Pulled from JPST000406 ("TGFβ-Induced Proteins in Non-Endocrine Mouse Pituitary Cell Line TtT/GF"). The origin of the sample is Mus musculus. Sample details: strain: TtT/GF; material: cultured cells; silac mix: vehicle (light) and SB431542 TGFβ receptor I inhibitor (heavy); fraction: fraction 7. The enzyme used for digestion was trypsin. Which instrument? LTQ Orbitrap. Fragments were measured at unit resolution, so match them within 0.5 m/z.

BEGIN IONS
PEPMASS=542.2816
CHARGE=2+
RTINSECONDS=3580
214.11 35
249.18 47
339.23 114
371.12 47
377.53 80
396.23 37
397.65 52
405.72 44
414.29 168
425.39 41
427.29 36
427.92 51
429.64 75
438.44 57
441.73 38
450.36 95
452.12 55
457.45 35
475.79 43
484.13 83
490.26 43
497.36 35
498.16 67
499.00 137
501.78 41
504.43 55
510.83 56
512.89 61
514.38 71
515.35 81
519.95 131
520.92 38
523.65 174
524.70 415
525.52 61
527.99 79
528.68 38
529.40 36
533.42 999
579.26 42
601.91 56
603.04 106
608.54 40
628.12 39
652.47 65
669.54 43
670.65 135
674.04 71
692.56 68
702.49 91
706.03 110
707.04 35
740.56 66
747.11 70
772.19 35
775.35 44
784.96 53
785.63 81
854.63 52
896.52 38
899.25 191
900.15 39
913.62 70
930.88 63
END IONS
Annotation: 533.42 [prec-H2O²⁺] | 523.65 [y4] | 414.29 [b4] | 499.00 [y8²⁺] | 670.65 [y5] | 339.23 [y2] | 450.36 [y7²⁺] | 785.63 [y6] | 913.62 [b8-H2O] | 396.23 [b4-H2O]
Plausible peptides:
#1 SPNDFALWK[Label:13C(6)] (confident)
Mods: a heavy SILAC label on K9
Elemental formula: C45[13C]6H72N12O14
Precursor mass error: -0.5 ppm
Bond coverage: 6 of 8
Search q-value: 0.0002
Protein match: Cysteine--tRNA ligase, cytoplasmic (Cars1, Q9ER72)
Measured neutral mass: 1082.549 Da